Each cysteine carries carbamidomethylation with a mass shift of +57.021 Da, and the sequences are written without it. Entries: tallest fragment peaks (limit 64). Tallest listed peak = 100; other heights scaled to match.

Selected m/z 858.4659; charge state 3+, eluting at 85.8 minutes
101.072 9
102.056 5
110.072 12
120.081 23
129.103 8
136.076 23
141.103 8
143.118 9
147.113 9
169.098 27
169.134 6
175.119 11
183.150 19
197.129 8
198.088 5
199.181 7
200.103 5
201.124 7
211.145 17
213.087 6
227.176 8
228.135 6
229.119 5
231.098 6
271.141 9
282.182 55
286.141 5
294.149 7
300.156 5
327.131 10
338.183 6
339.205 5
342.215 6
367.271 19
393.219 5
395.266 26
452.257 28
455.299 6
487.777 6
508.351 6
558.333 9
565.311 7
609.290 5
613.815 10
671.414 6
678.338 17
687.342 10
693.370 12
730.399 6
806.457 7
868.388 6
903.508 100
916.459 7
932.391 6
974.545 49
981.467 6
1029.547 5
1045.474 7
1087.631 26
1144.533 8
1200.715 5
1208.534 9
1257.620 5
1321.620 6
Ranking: {"VK[GG]LM[Oxidation]QADLGGTEILAPLQNIYR": 0.99}
Modified residues: a diglycine remnant of ubiquitin on K2 and oxidation on M4
Formula: C113H189N31O35S
Error: +2.9 ppm
Share of listed intensity explained: 73%
Bonds covered: 14 of 21
Protein's organism: Homo sapiens
Peak labels:
101.072 9 Q immonium
102.056 5 E immonium
110.072 12 ?
120.081 23 ?
129.103 8 ?
136.076 23 Y immonium
141.103 8 internal AP-CO
143.118 9 ?
147.113 9 ?
169.098 27 internal AP
169.134 6 ?
175.119 11 y1
183.150 19 internal PL-CO
197.129 8 ?
198.088 5 ?
199.181 7 internal IL-CO
200.103 5 internal QA
201.124 7 internal DL-CO
211.145 17 internal PL
213.087 6 internal TE-H2O
227.176 8 internal IL
228.135 6 internal NI
229.119 5 internal DL
231.098 6 internal TE
271.141 9 ?
282.182 55 internal LAP
286.141 5 internal DLG
294.149 7 ?
300.156 5 internal ADL
327.131 10 ?
338.183 6 y2
339.205 5 internal PLQ
342.215 6 b2
367.271 19 ?
393.219 5 ?
395.266 26 internal ILAP
452.257 28 y7++
455.299 6 b3
487.777 6 y8++
508.351 6 ?
558.333 9 ?
565.311 7 y4
609.290 5 ?
613.815 10 b11-H2O++
671.414 6 ?
678.338 17 b12-H2O++
687.342 10 b12++
693.370 12 y5
730.399 6 b5
806.457 7 y6
868.388 6 ?
903.508 100 y7
916.459 7 b7
932.391 6 ?
974.545 49 y8
981.467 6 ?
1029.547 5 b8
1045.474 7 ?
1087.631 26 y9
1144.533 8 ?
1200.715 5 y10
1208.534 9 ?
1257.620 5 ?
1321.620 6 ?

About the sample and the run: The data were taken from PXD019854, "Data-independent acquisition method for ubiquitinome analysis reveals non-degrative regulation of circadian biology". Sample: Homo sapiens. Experimental condition: strain: U2OS; material: cells; treatment: MG132 (proteasome inhibitor); dose: 10 µM; time: 4 h; medium: DMEM with 10% fetal bovine serum; extract: diGly (K-ε-GG) antibody enrichment; fraction: pool P1. Enzyme used for proteolysis: trypsin. Instrument: Q Exactive, HCD.